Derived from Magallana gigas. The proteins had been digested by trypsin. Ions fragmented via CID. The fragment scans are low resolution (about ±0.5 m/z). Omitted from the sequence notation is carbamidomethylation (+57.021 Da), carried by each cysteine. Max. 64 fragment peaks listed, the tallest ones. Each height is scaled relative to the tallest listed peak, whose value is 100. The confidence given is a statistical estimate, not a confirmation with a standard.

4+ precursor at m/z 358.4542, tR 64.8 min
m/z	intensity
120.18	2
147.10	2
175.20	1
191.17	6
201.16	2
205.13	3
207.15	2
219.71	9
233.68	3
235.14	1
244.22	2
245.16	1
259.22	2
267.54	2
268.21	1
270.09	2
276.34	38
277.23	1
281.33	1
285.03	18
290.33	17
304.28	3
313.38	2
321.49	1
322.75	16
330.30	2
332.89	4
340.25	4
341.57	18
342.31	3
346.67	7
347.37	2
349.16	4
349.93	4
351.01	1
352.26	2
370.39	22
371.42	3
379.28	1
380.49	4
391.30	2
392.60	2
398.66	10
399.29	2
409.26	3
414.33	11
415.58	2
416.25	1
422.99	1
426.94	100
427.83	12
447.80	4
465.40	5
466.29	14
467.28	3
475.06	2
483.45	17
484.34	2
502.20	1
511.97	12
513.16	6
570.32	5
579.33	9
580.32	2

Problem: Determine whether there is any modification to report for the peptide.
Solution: The answer is no.

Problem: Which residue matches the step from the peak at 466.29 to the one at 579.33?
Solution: Delta = 113.04; match: leucine or isoleucine (L/I) (residue mass 113.08).

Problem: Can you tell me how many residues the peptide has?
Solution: Peptide length = 13 residues.

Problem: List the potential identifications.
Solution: AHSLGLINMHIPK (confidence 0.99)

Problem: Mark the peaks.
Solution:
| m/z | ion |
|---|---|
| 285.03 | y7^3 |
| 290.33 | b6^2 |
| 322.75 | y8^3 |
| 341.57 | y9^3 |
| 346.67 | b7^2 |
| 370.39 | y6^2 |
| 409.26 | b4 |
| 426.94 | y7^2 |
| 466.29 | b5 |
| 467.28 | b5 M+1 |
| 483.45 | y8^2 |
| 511.97 | y9^2 |
| 579.33 | b6 |
| 580.32 | b6 M+1 |

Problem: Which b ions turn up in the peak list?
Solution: b4, b5, b6 and b7.

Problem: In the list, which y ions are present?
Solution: y6, y7, y8 and y9.